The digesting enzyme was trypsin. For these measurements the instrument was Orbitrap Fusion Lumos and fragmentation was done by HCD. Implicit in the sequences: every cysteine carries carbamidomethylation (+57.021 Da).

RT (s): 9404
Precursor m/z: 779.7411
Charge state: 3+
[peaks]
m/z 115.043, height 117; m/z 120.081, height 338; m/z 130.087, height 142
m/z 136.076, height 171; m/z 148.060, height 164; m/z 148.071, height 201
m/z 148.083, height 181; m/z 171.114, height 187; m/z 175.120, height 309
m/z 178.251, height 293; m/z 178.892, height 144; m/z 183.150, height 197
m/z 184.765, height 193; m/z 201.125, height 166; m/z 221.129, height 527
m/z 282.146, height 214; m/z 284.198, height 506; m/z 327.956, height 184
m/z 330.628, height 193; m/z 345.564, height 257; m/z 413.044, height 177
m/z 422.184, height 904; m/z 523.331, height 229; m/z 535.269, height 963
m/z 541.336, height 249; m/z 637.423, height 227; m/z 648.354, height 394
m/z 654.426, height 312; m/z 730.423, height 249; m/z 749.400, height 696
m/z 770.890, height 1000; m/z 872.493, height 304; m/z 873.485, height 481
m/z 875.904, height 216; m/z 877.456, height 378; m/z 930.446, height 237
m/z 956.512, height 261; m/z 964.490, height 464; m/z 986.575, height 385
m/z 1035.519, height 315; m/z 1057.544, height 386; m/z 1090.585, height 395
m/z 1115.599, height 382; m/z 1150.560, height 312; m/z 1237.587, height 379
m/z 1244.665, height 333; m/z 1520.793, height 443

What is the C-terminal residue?
The residue is arginine (R).

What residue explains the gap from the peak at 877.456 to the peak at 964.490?
Observed 87.034, residue mass 87.032, matched to serine (S).

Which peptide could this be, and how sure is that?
{"GLLLSGLPTTFSDASQTLISCR": "99%"}

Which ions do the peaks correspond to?
175.120 is y1, 422.184 is y3, 535.269 is y4, 648.354 is y5, 749.400 is y6, 877.456 is y7, 964.490 is y8, 1035.519 is y9, 1150.560 is y10, 1237.587 is y11, 171.114 is b2, 284.198 is b3, 541.336 is b6, 654.426 is b7, 523.331 is b6-H2O, 201.125 is int(LS), 120.081 is imm F

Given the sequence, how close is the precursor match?
A theoretical m/z of 779.7421 puts the error at -1.3 ppm.

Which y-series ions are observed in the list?
y1, y3, y4, y5, y6, y7, y8, y9, y10 and y11.